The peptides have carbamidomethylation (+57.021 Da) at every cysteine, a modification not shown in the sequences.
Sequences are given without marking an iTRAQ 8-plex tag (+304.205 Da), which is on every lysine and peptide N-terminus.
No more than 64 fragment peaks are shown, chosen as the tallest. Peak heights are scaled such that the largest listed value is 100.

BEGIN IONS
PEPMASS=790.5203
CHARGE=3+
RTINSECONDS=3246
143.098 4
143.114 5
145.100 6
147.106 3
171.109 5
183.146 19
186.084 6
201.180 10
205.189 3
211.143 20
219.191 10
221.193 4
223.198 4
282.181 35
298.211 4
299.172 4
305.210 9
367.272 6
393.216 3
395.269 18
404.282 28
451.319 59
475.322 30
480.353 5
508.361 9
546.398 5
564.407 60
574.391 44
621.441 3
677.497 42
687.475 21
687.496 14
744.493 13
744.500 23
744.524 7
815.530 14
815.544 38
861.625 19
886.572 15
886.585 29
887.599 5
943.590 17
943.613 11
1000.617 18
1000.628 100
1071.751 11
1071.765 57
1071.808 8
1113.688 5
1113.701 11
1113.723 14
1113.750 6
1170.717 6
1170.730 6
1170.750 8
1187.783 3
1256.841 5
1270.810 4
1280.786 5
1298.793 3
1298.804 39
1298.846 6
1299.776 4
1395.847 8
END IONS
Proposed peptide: VAVLGAAGGIGQPLALLIK
Reliability: firm
Explained intensity: 48%; Backbone bonds with an ion: 17 of 18; Observed mass: 2368.539 Da
Labelled peaks:
y1	451.319
y2	564.407
y3	677.497
y5	861.625
y7	1071.751
y9	1256.841
b1	404.282
b2	475.322
b3	574.391
b4	687.475
b5	744.493
b6	815.530
b7	886.572
b8	943.590
b9	1000.617
b10	1113.688
b11	1170.717
b12	1298.793
b13	1395.847
b12-H2O	1280.786
a3	546.398
int(PLA)	282.181
int(IGQ)	299.172
int(PLAL)	395.269
int(PLALLI)	621.441

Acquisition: Derived from Arachis hypogaea. Conditions of this sample: run type: fraction series; material: shell; extract: high-pH reversed-phase peptide fraction; itraq channels: mixed treatment conditions. Proteolysis was carried out with trypsin. Analysis was carried out on TripleTOF 5600.